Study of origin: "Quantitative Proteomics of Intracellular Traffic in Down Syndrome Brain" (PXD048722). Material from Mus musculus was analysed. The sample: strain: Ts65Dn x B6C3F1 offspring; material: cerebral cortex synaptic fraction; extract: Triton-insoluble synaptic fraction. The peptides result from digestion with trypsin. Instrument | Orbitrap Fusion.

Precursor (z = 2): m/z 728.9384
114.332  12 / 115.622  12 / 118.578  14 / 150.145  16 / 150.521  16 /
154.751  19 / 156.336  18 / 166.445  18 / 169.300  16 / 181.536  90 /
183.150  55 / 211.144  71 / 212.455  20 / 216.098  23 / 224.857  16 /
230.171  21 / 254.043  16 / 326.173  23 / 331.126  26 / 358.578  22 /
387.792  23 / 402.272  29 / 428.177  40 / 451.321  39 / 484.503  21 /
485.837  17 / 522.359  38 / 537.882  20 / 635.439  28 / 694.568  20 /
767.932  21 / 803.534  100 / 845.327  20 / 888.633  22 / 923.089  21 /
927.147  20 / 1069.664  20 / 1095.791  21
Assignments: 451.321 y1 +K[+304.2071], 522.359 y2 +A, 635.439 y3 +L, 803.534 y5 +PA, 402.272 y5²⁺, 216.098 b2 +SQ, 331.126 b3 +D, 428.177 b4 +P, 326.173 internal-DPI
Best match: SQDPIIPALAK[+304.2071] [confident, 99%]
Modified residues: a TMTpro tag on K11
Theoretical neutral mass: 1455.8622 Da
Error: +0.1 ppm
Matched intensity: 33%
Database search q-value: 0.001
Protein: Microtubule-associated protein 6 (Map6, Q7TSJ2)
Organism: Mus musculus
Order taken from the database: S1-Q2, P7-A8